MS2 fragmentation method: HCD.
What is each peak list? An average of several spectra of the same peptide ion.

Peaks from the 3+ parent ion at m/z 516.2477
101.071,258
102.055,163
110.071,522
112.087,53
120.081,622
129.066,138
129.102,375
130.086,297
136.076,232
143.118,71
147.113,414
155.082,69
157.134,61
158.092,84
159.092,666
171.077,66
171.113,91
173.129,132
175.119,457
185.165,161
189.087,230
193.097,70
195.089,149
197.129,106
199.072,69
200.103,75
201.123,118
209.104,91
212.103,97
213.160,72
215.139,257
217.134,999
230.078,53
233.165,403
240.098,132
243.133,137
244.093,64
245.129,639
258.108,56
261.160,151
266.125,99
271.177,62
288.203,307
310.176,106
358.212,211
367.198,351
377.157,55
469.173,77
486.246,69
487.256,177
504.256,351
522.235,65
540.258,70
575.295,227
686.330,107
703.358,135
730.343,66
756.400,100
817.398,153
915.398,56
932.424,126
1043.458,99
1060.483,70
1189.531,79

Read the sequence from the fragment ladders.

Given a precursor m/z of 516.2477 and a charge of 3+, the neutral mass equals 1545.721 Da.

y series from the C-terminal end, starting value H2O + H+ (19.018):
y1 147.113: +128.095 = K
y2 310.176: +163.063 = Y
y3 367.198: +57.022 = G
y4 504.256: +137.058 = H
y5 575.295: +71.039 = A
y6 703.358: +128.063 = Q
y7 817.398: +114.040 = N
y8 932.424: +115.026 = D
y9 1060.483: +128.059 = Q
y10 1189.531: +129.048 = E
Difference between MH+ and the last y ion: 357.20 = unidentified residues

Series: b; read from: N-terminus; start: a proton (1.007):
b2 245.129: +244.122 = a gap, perhaps F + P, or L/I + M
b3 358.212: +113.083 = L/I
b4 487.256: +129.044 = E
b6 730.343: +243.087 = a gap, perhaps D + Q, or E + N, or G + W

These singly charged ions give only part of the sequence: (244.122 Da)LEQDNQAHGYK. L is written for L/I.

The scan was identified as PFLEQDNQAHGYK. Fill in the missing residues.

244.122: PF, 244.121 by calculation
The peptide's calculated mass is 1545.721 Da.

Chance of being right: 0.99
Peak assignments: y1 147.11 | y2 310.18 | y3 367.20 | y4 504.26 | y5 575.30 | y6 703.36 | y7 817.40 | y8 932.42 | y9 1060.48 | y10 1189.53 | b2 245.13 | b3 358.21 | b4 487.26 | b6 730.34 | y1-H2O 129.10 | y1-NH3 130.09 | y4-H2O 486.25 | y6-NH3 686.33 | y8-NH3 915.40 | y9-NH3^2 522.24 | a2 217.13 | int(HG) 195.09 | int(QA) 200.10 | int(AH) 209.10 | int(LE-CO) 215.14 | int(DN) 230.08 | int(FL-CO) 233.17 | int(EQ-H2O) 240.10 | int(LE) 243.13 | int(QD) 244.09 | int(EQ) 258.11 | int(FL) 261.16 | int(AHG) 266.13 | imm Q 101.07 | imm E 102.06 | imm H 110.07 | imm F 120.08 | imm Y 136.08